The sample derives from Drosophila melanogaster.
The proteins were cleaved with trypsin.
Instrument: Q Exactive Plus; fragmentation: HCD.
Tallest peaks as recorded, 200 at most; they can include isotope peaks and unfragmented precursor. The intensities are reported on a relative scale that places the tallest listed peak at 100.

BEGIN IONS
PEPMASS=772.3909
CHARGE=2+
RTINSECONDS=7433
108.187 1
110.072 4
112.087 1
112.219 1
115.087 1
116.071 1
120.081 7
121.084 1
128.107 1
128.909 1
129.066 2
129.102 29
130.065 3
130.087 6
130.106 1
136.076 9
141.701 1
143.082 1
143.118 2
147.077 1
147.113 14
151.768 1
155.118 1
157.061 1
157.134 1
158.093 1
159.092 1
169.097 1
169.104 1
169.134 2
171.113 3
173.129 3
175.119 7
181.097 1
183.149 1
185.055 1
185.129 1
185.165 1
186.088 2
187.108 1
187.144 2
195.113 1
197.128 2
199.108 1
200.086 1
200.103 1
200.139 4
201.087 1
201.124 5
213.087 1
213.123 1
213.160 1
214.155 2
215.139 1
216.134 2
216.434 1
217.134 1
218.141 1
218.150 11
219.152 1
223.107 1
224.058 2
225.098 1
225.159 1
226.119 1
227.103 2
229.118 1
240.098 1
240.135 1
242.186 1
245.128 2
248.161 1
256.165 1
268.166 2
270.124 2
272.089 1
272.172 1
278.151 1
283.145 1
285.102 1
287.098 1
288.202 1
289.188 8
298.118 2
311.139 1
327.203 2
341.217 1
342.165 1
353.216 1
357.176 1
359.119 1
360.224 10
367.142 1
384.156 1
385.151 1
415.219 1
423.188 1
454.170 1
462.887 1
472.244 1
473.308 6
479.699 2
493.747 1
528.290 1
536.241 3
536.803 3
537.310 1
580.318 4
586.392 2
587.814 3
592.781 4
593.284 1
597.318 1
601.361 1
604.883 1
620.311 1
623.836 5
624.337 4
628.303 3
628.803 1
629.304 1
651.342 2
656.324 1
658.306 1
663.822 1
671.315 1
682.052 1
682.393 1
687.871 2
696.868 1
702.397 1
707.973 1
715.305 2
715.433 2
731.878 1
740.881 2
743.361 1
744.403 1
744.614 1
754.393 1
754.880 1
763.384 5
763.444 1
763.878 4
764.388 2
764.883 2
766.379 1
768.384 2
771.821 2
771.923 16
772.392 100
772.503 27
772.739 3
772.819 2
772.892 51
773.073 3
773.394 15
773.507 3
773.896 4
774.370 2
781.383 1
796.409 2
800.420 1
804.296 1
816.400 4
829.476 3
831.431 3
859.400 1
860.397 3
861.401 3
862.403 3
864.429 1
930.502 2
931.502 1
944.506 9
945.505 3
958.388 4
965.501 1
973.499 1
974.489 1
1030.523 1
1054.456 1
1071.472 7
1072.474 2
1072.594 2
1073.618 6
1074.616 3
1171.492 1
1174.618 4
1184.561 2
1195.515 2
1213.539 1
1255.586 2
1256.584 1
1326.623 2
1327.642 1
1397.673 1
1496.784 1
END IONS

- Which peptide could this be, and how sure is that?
  [-17.0265]-QWSSKDNEIIAAAK [firm]

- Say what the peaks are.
  115.087 is internal AA-CO | 129.102 is y1-H2O | 130.087 is y1-NH3 | 130.106 is y1-H2O+i | 143.082 is internal AA | 147.113 is y1 | 157.134 is internal IA-CO | 159.092 is imm. W | 185.129 is internal IA | 200.139 is y2-H2O | 201.124 is y2-NH3 | 216.134 is internal SK | 218.150 is y2 | 219.152 is y2+i | 256.165 is internal IAA | 270.124 is a2 | 289.188 is y3 | 298.118 is b2 | 327.203 is internal IAAA | 357.176 is internal NEI | 359.119 is internal DNE | 360.224 is y4 | 367.142 is b3-H2O | 385.151 is b3 | 454.170 is b4-H2O | 473.308 is y5 | 479.699 is b8(2+) | 528.290 is y10-NH3(2+) | 536.241 is b9(2+) | 536.803 is y10(2+) | 537.310 is y10(2+)+i | 580.318 is y11(2+) | 586.392 is y6 | 592.781 is b10(2+) | 593.284 is b10(2+)+i | 623.836 is y12(2+) | 624.337 is y12(2+)+i | 628.303 is b11(2+) | 628.803 is b11(2+)+i | 629.304 is b11(2+)+2i | 663.822 is b12(2+) | 715.305 is b6 | 715.433 is y7 | 763.384 is parent-H2O(2+) | 763.878 is parent-H2O(2+)+i | 772.392 is parent(2+) | 829.476 is y8 | 944.506 is y9 | 945.505 is y9+i | 958.388 is b8 | 1054.456 is b9-NH3 | 1071.472 is b9 | 1072.474 is b9+i | 1072.594 is y10 | 1184.561 is b10 | 1255.586 is b11 | 1256.584 is b11+i | 1326.623 is b12 | 1397.673 is b13

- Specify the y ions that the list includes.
  y1, y2, y3, y4, y5, y6, y7, y8, y9, y10, y11 and y12.